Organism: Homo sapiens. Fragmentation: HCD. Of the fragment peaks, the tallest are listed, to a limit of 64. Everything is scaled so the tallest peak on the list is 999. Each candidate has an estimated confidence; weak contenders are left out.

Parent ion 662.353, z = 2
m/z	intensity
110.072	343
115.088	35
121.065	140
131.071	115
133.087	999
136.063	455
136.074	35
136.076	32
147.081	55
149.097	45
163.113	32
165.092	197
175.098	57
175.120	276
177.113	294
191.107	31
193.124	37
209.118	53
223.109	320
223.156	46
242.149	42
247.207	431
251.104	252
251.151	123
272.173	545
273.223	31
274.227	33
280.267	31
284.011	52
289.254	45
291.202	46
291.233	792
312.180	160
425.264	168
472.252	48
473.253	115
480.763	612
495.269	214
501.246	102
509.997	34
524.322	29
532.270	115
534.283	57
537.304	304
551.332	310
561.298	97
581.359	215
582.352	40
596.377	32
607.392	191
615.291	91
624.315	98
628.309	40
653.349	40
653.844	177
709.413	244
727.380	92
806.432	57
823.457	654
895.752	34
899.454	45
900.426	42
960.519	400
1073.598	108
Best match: SYLHNQGVIHR 99%
Intensity explained: 45%
Bonds covered: 8 of 10
From protein: Serine/threonine-protein kinase PAK 5 (PAK5, Q9P286)
Location: 557-567
Precursor neutral mass: 1322.691 Da
Residues the ladder does not order: S1-Y2, G7-V8
Fragment annotation:
110.072	343	Imm-H
115.088	35	unassigned
121.065	140	unassigned
131.071	115	unassigned
133.087	999	unassigned
136.063	455	unassigned
136.074	35	unassigned
136.076	32	Imm-Y
147.081	55	unassigned
149.097	45	unassigned
163.113	32	unassigned
165.092	197	unassigned
175.098	57	unassigned
175.120	276	y_1+
177.113	294	unassigned
191.107	31	unassigned
193.124	37	unassigned
209.118	53	unassigned
223.109	320	a_2+
223.156	46	int LH-CO
242.149	42	unassigned
247.207	431	unassigned
251.104	252	b_2+
251.151	123	int LH
272.173	545	unassigned
273.223	31	unassigned
274.227	33	unassigned
280.267	31	unassigned
284.011	52	unassigned
289.254	45	unassigned
291.202	46	unassigned
291.233	792	unassigned
312.180	160	y_2+
425.264	168	y_3+
472.252	48	y_8-NH3++
473.253	115	a_4+
480.763	612	y_8++
495.269	214	unassigned
501.246	102	b_4+
509.997	34	unassigned
524.322	29	unassigned
532.270	115	unassigned
534.283	57	unassigned
537.304	304	y_9++
551.332	310	unassigned
561.298	97	unassigned
581.359	215	y_5+
582.352	40	unassigned
596.377	32	unassigned
607.392	191	unassigned
615.291	91	b_5+
624.315	98	unassigned
628.309	40	unassigned
653.349	40	precursor-H2O++
653.844	177	precursor-NH3++
709.413	244	y_6+
727.380	92	unassigned
806.432	57	y_7-NH3+
823.457	654	y_7+
895.752	34	unassigned
899.454	45	b_8+
900.426	42	unassigned
960.519	400	y_8+
1073.598	108	y_9+